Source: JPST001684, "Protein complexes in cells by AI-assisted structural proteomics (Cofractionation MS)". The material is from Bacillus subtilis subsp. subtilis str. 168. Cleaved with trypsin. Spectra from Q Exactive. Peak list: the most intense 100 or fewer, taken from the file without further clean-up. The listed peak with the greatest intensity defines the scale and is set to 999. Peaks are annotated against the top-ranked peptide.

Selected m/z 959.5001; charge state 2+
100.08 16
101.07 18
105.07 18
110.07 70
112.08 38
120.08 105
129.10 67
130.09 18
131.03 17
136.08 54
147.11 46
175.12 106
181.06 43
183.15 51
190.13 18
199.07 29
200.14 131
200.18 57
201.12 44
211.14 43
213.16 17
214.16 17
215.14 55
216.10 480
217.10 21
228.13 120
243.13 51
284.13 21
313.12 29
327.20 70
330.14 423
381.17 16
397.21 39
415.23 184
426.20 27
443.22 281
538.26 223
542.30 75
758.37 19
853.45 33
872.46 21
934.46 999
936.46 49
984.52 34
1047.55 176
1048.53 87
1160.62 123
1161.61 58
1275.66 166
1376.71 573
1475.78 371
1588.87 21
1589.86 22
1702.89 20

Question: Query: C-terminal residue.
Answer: Arginine, written R.

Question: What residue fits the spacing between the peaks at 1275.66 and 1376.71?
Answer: The spacing of 101.05 matches threonine (T), whose residue mass is 101.05.

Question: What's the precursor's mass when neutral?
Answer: Take the m/z, subtract 1.00728, multiply what remains by 2, and you get 1916.986 Da.

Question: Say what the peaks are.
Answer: 175.12 = y1 +R, 538.26 = y4 +SFE, 934.46 = y8, 1047.55 = y9 +L, 1160.62 = y10 +L, 1275.66 = y11 +D, 1376.71 = y12 +T, 1475.78 = y13 +V, 1588.87 = y14 +I, 1702.89 = y15 +N, 216.10 = b2 +SQ, 330.14 = b3 +N, 443.22 = b4 +I, 542.30 = b5 +V, 758.37 = b7 +TD, 199.07 = b2-NH3, 313.12 = b3-NH3, 426.20 = b4-NH3, 853.45 = b8-H2O, 415.23 = a4, 183.15 = int LP-CO, 200.14 = int NI-CO, 201.12 = int VT, 211.14 = int LP, 213.16 = int IV, 228.13 = int NI, 327.20 = int NIV, 397.21 = int PALD, 101.07 = imm. Q, 120.08 = imm. F, 217.10 = b2 iso1

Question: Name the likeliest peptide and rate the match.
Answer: SQNIVTDLLPALDSFER [confident, 99%]

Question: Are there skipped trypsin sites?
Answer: The peptide contains none.

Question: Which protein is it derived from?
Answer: Protein GrpE (grpE, P15874), residues 82 to 98.